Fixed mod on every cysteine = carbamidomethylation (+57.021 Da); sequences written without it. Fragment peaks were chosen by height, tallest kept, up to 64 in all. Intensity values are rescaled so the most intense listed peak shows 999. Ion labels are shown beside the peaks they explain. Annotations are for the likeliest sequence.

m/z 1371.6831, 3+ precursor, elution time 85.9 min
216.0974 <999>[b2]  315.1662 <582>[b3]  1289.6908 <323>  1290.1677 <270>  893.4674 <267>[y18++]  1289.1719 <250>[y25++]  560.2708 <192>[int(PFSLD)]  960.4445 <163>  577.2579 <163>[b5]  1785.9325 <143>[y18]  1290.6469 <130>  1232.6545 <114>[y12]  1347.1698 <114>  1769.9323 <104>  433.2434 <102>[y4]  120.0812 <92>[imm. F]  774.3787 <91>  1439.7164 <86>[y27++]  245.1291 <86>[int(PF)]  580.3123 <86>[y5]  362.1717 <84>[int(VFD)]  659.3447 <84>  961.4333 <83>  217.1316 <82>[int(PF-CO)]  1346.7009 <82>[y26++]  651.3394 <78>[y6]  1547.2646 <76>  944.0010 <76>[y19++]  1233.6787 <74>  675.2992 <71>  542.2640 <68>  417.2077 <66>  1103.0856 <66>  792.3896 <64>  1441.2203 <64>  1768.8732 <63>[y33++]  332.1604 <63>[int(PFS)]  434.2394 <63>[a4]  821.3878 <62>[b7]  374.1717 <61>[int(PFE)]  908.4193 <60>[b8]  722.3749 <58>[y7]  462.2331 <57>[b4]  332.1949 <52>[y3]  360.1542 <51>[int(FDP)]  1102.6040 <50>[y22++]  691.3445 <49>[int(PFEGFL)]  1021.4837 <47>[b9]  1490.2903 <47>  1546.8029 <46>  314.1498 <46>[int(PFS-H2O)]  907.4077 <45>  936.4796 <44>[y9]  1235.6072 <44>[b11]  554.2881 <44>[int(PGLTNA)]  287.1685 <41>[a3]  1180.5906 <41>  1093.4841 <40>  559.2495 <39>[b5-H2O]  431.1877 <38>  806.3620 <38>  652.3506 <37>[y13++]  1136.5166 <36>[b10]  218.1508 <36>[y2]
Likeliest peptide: TNVFDPFSLDVWDPFEGFLTPGLTNAPAKDVAAFTNAK
ID confidence: high, 99%
Modifications: none | Theoretical neutral mass: 4112.0207 Da | Error: +1.6 ppm | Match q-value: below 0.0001 | Residues the ladder does not order: T1-N2, P6-F7, P14-E16, G17-L19, P21-N25, P27-K29, D30-V31, A37-K38

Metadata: The sample was obtained from Arabidopsis thaliana. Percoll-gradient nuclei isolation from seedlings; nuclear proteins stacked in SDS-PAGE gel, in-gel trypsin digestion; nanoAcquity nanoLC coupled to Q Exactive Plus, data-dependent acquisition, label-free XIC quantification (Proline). Conditions of this sample: strain: Col-0; material: seedling nuclei; time: 15-day-old seedlings; medium: MS medium with 1% sucrose; extract: nuclear protein extract. Cleaved with trypsin. Instrument of acquisition: Q Exactive Plus.